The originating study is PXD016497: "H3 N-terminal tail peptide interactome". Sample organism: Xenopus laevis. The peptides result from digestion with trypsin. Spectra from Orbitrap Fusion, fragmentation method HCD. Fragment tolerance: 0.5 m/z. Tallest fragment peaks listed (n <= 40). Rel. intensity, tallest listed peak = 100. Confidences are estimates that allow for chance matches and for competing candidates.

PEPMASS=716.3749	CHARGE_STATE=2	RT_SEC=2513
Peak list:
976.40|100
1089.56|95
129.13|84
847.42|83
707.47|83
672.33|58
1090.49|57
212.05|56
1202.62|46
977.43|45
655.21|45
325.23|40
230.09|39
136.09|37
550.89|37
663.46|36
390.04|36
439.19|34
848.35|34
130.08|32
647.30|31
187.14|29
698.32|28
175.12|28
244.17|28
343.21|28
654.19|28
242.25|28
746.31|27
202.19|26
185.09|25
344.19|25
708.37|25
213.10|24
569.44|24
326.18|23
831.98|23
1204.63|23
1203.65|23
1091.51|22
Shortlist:
1. QTIIETVEQSQR (almost certain, 99%)
Modifications: none
Chemical formula: C59H102N18O23
Intensity explained: 57%
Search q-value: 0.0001
Protein match: Exocyst complex component 3 (exoc3.L, A0A8J0VKK4)
Order not fixed by the main ion series: Q1-T2, E8-Q9, S10-Q11
Assigned peaks:
976.40  y8
1089.56  y9
847.42  y7
707.47  prec-H2O++
1090.49  y9 isotope
212.05  b2-H2O
1202.62  y10
977.43  y8 isotope
325.23  b3-H2O
230.09  b2
390.04  y3
439.19  b4-NH3
848.35  y7 isotope
647.30  y5
175.12  y1
343.21  b3
746.31  y6
202.19  a2
1203.65  y10 isotope